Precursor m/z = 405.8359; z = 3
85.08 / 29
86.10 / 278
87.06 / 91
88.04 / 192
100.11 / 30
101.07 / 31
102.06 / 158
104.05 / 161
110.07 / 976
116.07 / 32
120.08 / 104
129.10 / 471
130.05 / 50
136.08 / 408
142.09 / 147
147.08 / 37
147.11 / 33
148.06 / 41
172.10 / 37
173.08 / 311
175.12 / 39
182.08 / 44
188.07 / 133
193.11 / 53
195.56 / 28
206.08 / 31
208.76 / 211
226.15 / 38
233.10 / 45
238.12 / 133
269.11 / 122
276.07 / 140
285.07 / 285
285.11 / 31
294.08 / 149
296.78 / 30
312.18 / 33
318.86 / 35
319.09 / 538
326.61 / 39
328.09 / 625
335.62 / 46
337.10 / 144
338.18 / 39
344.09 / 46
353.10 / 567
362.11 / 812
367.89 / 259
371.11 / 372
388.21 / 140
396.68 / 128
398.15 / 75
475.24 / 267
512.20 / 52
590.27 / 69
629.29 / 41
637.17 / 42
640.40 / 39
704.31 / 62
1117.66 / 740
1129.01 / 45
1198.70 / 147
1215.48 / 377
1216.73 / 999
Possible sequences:
  HMENGGDHRY: 99%
Explained intensity: 24%
Backbone bonds with an ion: 8 of 9
From protein: Tripartite motif-containing protein 29 (TRIM29, Q14134)
Organism: Homo sapiens
Neutral mass: 1214.486 Da
Order taken from the database: H1-M2
Assignments:
85.08 / 29 unknown
86.10 / 278 unknown
87.06 / 91 Imm-N
88.04 / 192 Imm-D
100.11 / 30 unknown
101.07 / 31 unknown
102.06 / 158 Imm-E
104.05 / 161 Imm-M
110.07 / 976 Imm-H
116.07 / 32 unknown
120.08 / 104 unknown
129.10 / 471 unknown
130.05 / 50 unknown
136.08 / 408 Imm-Y
142.09 / 147 unknown
147.08 / 37 unknown
147.11 / 33 unknown
148.06 / 41 unknown
172.10 / 37 unknown
173.08 / 311 unknown
175.12 / 39 unknown
182.08 / 44 y1
188.07 / 133 unknown
193.11 / 53 unknown
195.56 / 28 unknown
206.08 / 31 unknown
208.76 / 211 unknown
226.15 / 38 unknown
233.10 / 45 unknown
238.12 / 133 y3++
269.11 / 122 b2
276.07 / 140 unknown
285.07 / 285 unknown
285.11 / 31 b5++
294.08 / 149 unknown
296.78 / 30 unknown
312.18 / 33 unknown
318.86 / 35 unknown
319.09 / 538 unknown
326.61 / 39 unknown
328.09 / 625 unknown
335.62 / 46 unknown
337.10 / 144 unknown
338.18 / 39 y2
344.09 / 46 unknown
353.10 / 567 unknown
362.11 / 812 unknown
367.89 / 259 unknown
371.11 / 372 unknown
388.21 / 140 unknown
396.68 / 128 unknown
398.15 / 75 b3
475.24 / 267 y3
512.20 / 52 b4
590.27 / 69 y4
629.29 / 41 unknown
637.17 / 42 unknown
640.40 / 39 unknown
704.31 / 62 y6
1117.66 / 740 unknown
1129.01 / 45 unknown
1198.70 / 147 unknown
1215.48 / 377 unknown
1216.73 / 999 unknown

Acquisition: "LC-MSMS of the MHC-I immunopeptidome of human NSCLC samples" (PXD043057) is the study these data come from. The sample originates from Homo sapiens. The peptides under study were measured in the absence of a protease digestion step. Data acquired on orbitrap.